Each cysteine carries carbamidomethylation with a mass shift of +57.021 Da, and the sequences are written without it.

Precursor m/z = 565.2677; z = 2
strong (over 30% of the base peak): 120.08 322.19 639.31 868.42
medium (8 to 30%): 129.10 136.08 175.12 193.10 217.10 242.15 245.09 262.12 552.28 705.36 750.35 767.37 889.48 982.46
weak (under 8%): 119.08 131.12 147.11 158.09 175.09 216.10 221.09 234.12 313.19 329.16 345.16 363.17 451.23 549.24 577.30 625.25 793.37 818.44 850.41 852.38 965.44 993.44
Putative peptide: FNTQSTEFR [99%]
Modifications: none; Calculated mass: 1128.5200 Da; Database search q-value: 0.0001; Protein match: Pentatricopeptide repeat-containing protein 2 (A0A8R2AFI7); Neutral mass: 1128.521 Da; Stretches of unproven order: none
Matched peaks:
  120.08 immonium F
  639.31 y5
  868.42 y7
  322.19 y2
  262.12 b2
  767.37 y6
  175.12 y1
  245.09 b2-NH3
  552.28 y4
  982.46 y8
  750.35 y6-NH3
  965.44 y8-NH3
  158.09 y1-NH3
  363.17 b3
  234.12 a2
  451.23 y3
  345.16 b3-H2O
  216.10 internal-NT
  850.41 y7-H2O

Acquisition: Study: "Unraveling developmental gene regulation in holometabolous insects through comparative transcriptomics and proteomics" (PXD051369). Biological source: Bombyx mori. Sample details: material: whole animal; time: egg, freshly laid (white); stage: egg. The peptides come from proteins digested with trypsin. The fragmentation method was HCD, and the measurements were made on Orbitrap Exploris 480.